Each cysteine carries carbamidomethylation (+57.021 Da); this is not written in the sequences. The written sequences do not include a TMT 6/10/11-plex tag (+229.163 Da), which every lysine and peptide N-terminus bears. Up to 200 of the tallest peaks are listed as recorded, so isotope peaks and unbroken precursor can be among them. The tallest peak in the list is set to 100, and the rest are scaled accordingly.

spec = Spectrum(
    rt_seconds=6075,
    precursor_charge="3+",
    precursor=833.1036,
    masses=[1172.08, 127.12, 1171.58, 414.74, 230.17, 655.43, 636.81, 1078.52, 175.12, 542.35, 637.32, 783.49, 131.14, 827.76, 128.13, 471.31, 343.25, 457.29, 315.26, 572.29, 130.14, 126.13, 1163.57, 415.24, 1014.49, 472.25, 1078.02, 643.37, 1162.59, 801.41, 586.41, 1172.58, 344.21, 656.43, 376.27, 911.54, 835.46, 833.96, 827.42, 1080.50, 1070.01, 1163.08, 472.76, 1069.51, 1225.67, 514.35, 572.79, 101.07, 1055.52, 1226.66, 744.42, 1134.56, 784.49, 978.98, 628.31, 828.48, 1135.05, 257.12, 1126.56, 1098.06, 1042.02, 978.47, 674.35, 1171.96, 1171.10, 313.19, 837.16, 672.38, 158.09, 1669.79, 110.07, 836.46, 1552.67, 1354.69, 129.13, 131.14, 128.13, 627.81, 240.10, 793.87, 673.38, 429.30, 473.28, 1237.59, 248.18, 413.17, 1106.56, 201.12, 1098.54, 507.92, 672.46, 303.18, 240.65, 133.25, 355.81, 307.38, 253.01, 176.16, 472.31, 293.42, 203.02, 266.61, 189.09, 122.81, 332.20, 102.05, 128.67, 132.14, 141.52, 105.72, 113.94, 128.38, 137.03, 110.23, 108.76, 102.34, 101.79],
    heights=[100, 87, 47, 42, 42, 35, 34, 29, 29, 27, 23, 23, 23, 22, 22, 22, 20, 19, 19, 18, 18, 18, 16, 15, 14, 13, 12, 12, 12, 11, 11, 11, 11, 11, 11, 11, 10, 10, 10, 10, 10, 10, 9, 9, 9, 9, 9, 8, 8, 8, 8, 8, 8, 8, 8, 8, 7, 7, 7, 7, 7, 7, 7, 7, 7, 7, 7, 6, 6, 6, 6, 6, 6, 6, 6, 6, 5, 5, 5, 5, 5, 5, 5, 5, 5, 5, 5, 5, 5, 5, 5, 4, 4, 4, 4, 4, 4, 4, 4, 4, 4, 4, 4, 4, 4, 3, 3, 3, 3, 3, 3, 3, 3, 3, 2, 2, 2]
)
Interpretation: IQALQQQADEAEDRAQGLQR, almost certain
Formula: C100[13C]4H174N33[15N]O37
Mass error: +0.2 ppm
Share of listed intensity explained: 61%
Cleavages seen: 14 of 19
Protein match: Tropomyosin 4 (TPM4, A0ABI7YYA3)
Organism: Felis catus
Observed mass: 2496.289 Da
Residues the ladder does not order: Q7-D9, A11-E12, A15-Q16, G17-L18
Peaks accounted for:
ion	m/z
y(1)	175.12
y(2)	303.18
y(4)	473.28
y(6)	672.38
y(7)	828.48
y(7)(2+)	414.74
y(8)(2+)	472.25
y(10)(2+)	572.29
y(11)(2+)	636.81
y(14)(2+)	793.87
y(17)(2+)	978.47
y(19)(2+)	1078.02
b(1)	343.25
b(2)	471.31
b(3)	542.35
b(4)	655.43
b(5)	783.49
b(6)	911.54
b(9)	1225.67
b(18)(2+)	1098.06
y(1)-NH3	158.09
y(9)-NH3	1055.52
y(10)-NH3	1126.56
y(11)-H2O(2+)	627.81
y(19)-NH3(2+)	1069.51
a(1)	315.26
a(3)	514.35
precursor-NH3(3+)	827.42
int QQ	257.12
int QAL	313.19
imm(Q)	101.07
imm(E)	102.05
tag ion	230.17
tag reporter	126.13
tag reporter	127.12
tag reporter	128.13
tag reporter	128.13
tag reporter	129.13
tag reporter	130.14
tag reporter	131.14
tag reporter	131.14
tag reporter+i	132.14
y(7)(2+)+i	415.24
b(2)+i	472.31
y(8)(2+)+i	472.76
y(10)(2+)+i	572.79
y(11)-H2O(2+)+i	628.31
y(11)(2+)+i	637.32
b(4)+i	656.43
y(6)+i	673.38
b(5)+i	784.49
precursor-NH3(3+)+i	827.76
y(17)(2+)+i	978.98
y(19)-NH3(2+)+i	1070.01
y(19)(2+)+i	1078.52

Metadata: Taxon: Felis catus. Experimental condition: material: kidney cortex. Proteins were subjected to digestion with trypsin. Data were collected on Orbitrap Fusion Lumos.